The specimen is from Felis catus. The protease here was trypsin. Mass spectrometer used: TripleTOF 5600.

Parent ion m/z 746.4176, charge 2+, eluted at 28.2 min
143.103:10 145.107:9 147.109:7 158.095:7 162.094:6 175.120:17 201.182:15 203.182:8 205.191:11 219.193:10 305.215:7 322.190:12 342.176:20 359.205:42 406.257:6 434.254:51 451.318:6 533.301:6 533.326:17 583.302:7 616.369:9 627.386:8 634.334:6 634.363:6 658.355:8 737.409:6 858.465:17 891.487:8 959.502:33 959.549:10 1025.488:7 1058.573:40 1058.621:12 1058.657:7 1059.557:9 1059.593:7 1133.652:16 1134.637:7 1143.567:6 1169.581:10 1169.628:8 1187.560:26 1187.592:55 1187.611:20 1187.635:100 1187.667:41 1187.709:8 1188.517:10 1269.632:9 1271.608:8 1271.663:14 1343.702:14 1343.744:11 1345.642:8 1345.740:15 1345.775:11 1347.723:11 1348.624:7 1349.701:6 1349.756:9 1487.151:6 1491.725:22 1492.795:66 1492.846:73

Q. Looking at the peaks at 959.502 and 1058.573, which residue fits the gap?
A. The gap equals 99.071 and corresponds to valine (V), which has a residue mass of 99.068.

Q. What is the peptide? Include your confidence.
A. (itraq8)-EVTISGLEPSR - 99%

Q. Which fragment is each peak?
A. 175.120 = y1; 359.205 = y3; 658.355 = y6; 858.465 = y8; 959.502 = y9; 1058.573 = y10; 434.254 = b1; 533.326 = b2; 634.363 = b3; 1133.652 = b8; 158.095 = y1-NH3; 342.176 = y3-NH3; 616.369 = b3-H2O; 406.257 = a1; 737.409 = p-H2O++

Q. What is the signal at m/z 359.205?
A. The ion at m/z 359.205 is y3, corresponding to the last 3 residues (PSR), charge 1+.

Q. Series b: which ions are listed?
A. b1, b2, b3 and b8.

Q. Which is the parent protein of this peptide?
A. Tenascin XB (TNXB, A0ABI7YZP1), residues 3261 to 3271.

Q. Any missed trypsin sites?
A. It has none.